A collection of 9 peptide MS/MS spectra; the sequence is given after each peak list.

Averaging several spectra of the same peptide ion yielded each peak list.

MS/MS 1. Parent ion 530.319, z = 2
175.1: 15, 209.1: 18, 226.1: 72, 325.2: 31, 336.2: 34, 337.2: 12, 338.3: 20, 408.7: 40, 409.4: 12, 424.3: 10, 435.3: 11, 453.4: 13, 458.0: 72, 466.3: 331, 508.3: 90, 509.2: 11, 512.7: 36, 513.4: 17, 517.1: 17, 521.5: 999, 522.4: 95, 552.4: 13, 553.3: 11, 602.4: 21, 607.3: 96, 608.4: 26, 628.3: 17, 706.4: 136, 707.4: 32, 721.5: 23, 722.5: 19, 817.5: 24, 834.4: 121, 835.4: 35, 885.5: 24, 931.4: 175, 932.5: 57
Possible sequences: {"KPQVVGIYR": "secure"}
Chemical formula: C49H82N14O12 | Cleavages seen: 7 of 8
Assigned peaks: y1 at 175.1, b2-NH3 at 209.1, b2 at 226.1, b3-H2O at 336.2, y2 at 338.3, y8++ at 466.3, y4 at 508.3, y4 iso1 at 509.2, parent-H2O++ at 521.5, y5 at 607.3, y5 iso1 at 608.4, y6 at 706.4, y6 iso1 at 707.4, y7-NH3 at 817.5, y7 at 834.4, y7 iso1 at 835.4, b8 at 885.5, y8 at 931.4, y8 iso1 at 932.5

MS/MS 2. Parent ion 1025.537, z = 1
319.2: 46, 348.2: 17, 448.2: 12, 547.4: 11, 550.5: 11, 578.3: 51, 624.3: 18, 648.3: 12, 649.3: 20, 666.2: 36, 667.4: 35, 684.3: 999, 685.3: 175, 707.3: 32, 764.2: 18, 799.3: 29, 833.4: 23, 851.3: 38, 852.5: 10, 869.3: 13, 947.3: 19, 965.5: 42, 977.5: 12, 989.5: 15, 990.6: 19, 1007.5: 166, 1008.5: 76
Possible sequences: {"ILDHVEGSR": "secure"}
Chemical formula: C43H72N14O15 | Cleavages seen: 4 of 8
Assigned peaks: b5 at 578.3, y6 at 684.3, y6 iso1 at 685.3, b6 at 707.3, y7 at 799.3, b8-H2O at 833.4, parent-H2O at 1007.5

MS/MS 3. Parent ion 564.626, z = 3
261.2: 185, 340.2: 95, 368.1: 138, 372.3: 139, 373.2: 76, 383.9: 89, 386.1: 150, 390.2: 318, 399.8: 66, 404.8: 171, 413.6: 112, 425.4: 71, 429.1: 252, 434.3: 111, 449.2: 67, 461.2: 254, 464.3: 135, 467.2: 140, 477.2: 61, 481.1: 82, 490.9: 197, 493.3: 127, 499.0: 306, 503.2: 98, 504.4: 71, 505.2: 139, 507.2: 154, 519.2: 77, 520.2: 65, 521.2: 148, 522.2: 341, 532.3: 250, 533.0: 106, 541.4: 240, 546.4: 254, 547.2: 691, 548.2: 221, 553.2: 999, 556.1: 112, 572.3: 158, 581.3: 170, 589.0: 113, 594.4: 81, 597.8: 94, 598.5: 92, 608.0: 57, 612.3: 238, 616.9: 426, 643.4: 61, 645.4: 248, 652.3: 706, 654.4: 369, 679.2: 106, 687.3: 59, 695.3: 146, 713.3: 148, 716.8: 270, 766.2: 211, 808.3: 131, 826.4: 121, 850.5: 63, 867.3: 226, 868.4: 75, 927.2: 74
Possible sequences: {"NGGGVILTITSM(+15.99)AAENK": "secure"}
Chemical formula: C70H122N20O26S | Cleavages seen: 11 of 16
Assigned peaks: y2 at 261.2, b5-NH3 at 368.1, y7++ at 383.9, y3 at 390.2, y8-H2O++ at 425.4, y8++ at 434.3, y4 at 461.2, y9++ at 490.9, b11++ at 507.2, y5 at 532.3, y10++ at 541.4, b7-NH3 at 594.4, y11++ at 597.8, b14++ at 652.3, y12++ at 654.4, y6 at 679.2, y7 at 766.2, y8 at 867.3, y8 iso1 at 868.4

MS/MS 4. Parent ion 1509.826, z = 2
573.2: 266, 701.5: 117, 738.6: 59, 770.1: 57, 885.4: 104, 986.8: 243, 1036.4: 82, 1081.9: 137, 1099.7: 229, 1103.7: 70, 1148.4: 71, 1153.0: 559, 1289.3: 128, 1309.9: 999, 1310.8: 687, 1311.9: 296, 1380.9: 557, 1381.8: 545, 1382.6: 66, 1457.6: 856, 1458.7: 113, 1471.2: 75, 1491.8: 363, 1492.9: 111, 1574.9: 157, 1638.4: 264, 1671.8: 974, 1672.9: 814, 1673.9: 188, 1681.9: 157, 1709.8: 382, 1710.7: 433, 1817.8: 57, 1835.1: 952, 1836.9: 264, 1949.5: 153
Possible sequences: {"IQVTGSEGELGIYPGHAPLLTAIKPGMIR": "probable"}
Chemical formula: C136H224N36O39S | Cleavages seen: 12 of 28
Assigned peaks: y5 at 573.2, y6 at 701.5, y8 at 885.4, y9 at 986.8, y10 at 1099.7, y22++ at 1153.0, y25++ at 1289.3, y12 at 1309.9, y12 iso1 at 1310.8, y13 at 1380.9, y13 iso1 at 1381.8, y15 at 1574.9, y16 at 1671.8, y16 iso1 at 1672.9, a17 at 1681.9, b17 at 1709.8, b17 iso1 at 1710.7, y17-NH3 at 1817.8, y17 at 1835.1

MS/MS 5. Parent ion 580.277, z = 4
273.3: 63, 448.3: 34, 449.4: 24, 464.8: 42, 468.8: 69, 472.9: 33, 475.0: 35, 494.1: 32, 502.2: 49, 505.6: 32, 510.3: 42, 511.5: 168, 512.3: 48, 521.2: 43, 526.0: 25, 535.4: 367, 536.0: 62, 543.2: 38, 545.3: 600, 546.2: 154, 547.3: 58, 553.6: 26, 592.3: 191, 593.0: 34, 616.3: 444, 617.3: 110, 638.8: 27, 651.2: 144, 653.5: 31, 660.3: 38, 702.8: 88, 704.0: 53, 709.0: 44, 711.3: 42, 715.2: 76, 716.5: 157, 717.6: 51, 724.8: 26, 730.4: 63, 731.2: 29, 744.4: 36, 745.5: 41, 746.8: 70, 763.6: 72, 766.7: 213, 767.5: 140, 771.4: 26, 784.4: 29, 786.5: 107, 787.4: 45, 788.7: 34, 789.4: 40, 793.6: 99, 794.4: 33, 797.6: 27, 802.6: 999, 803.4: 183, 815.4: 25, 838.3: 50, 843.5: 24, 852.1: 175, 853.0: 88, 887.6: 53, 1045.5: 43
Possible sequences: {"LGC(+57.02)EVTEGKDEWQAVAPSWR": "probable"}
Chemical formula: C101H152N28O33S | Cleavages seen: 8 of 19
Assigned peaks: y3 at 448.3, y4 at 545.3, y4 iso1 at 546.2, y5 at 616.3, y5 iso1 at 617.3, b6 at 660.3, b12++ at 702.8, b13++ at 766.7, y7 at 786.5, y7 iso1 at 787.4, b7 at 789.4, b14-H2O++ at 793.6, b14++ at 802.6, b15++ at 852.1, b16++ at 887.6

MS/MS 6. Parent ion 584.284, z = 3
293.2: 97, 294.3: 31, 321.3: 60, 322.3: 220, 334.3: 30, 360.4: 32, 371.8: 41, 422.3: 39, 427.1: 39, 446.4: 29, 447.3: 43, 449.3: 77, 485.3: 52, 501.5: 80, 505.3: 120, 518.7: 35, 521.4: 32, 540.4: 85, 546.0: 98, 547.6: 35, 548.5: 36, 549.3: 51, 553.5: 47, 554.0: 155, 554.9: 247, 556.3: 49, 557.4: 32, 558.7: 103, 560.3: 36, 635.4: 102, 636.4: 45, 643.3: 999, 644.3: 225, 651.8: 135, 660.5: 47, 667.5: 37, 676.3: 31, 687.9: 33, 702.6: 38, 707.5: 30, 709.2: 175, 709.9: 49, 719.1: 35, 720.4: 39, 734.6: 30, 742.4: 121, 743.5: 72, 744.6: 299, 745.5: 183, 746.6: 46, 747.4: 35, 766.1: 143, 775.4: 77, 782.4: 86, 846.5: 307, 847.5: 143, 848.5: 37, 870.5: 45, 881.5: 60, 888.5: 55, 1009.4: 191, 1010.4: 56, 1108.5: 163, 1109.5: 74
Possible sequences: {"GYIDWM(+15.99)VQVPWNAR": "secure"}
Chemical formula: C81H115N21O21S | Cleavages seen: 8 of 13
Assigned peaks: y5++ at 322.3, b3 at 334.3, b4 at 449.3, y8++ at 485.3, b8++ at 505.3, b9-H2O++ or y4 at 546.0, b9++ at 554.9, y9++ at 558.7, b5 at 635.4, b5 iso1 at 636.4, y5 at 643.3, y5 iso1 at 644.3, y10++ at 651.8, y11++ at 709.2, y6 at 742.4, y6 iso1 at 743.5, b12-H2O++ at 744.6, y12++ at 766.1, b6 at 782.4, y7 at 870.5, b7 at 881.5, b8 at 1009.4, b8 iso1 at 1010.4, b9 at 1108.5, b9 iso1 at 1109.5

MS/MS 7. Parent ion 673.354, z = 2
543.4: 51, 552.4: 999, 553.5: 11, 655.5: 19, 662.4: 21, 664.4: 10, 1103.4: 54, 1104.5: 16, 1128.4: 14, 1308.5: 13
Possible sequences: {"LEPTNEPYAIAK": "probable"}
Chemical formula: C61H96N14O20 | Cleavages seen: 3 of 11
Assigned peaks: y10-H2O++ at 543.4, y10++ at 552.4, y6 at 662.4, y10 at 1103.4, y10 iso1 at 1104.5, b10 at 1128.4

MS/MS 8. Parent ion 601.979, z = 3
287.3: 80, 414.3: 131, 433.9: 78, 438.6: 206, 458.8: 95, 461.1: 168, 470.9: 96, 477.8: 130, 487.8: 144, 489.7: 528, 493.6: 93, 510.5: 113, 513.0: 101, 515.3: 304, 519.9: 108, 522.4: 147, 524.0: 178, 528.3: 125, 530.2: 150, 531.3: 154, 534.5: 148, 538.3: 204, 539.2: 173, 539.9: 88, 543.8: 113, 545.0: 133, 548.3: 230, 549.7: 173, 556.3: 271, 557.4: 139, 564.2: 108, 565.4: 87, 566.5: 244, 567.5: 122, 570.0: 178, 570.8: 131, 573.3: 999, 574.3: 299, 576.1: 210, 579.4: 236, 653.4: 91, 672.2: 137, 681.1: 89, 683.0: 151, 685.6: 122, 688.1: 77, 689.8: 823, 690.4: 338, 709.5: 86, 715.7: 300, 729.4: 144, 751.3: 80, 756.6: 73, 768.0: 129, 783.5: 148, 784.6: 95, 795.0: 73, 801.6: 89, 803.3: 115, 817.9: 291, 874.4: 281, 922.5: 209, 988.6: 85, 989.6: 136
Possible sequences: {"LGYGAM(+15.99)QLAGPGVFGPPR": "probable"}
Chemical formula: C82H126N22O22S | Cleavages seen: 6 of 17
Assigned peaks: y5++ at 287.3, y10++ at 477.8, b10++ at 489.7, y11++ at 534.5, b11++ at 538.3, y5-NH3 at 556.3, y5 at 573.3, y5 iso1 at 574.3, y13++ or y6 at 672.2, b14++ at 689.8, y7 at 729.4

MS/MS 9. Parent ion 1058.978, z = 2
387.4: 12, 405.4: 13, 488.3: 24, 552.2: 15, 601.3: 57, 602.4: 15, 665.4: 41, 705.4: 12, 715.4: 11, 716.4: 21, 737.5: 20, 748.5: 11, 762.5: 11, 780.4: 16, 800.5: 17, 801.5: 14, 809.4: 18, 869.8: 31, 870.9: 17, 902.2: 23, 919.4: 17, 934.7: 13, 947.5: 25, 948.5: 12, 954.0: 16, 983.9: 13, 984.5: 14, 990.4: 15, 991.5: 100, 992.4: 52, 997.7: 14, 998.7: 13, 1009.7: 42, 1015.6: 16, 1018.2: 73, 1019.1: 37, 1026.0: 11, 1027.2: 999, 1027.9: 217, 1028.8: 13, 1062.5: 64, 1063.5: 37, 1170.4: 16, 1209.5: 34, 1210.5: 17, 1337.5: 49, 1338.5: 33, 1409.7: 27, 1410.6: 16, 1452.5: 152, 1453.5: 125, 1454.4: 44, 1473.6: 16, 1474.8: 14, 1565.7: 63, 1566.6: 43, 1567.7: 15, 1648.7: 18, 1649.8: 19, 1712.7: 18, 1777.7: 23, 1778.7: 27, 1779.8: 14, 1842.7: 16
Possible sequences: {"GQETLDRFDFQDLM(+15.99)EEK": "secure"}
Chemical formula: C90H137N23O34S | Cleavages seen: 8 of 16
Assigned peaks: y5 at 665.4, y11++ at 737.5, y14++ at 902.2, b8 at 947.5, b8 iso1 at 948.5, b9 at 1062.5, b9 iso1 at 1063.5, b10 at 1209.5, b10 iso1 at 1210.5, b11 at 1337.5, b11 iso1 at 1338.5, b12 at 1452.5, b12 iso1 at 1453.5, b13 at 1565.7, b13 iso1 at 1566.6

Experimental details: The biological source of the sample is Escherichia coli. Fragmentation technique: CID. Low-resolution MS/MS; allow 0.5 m/z on fragment masses.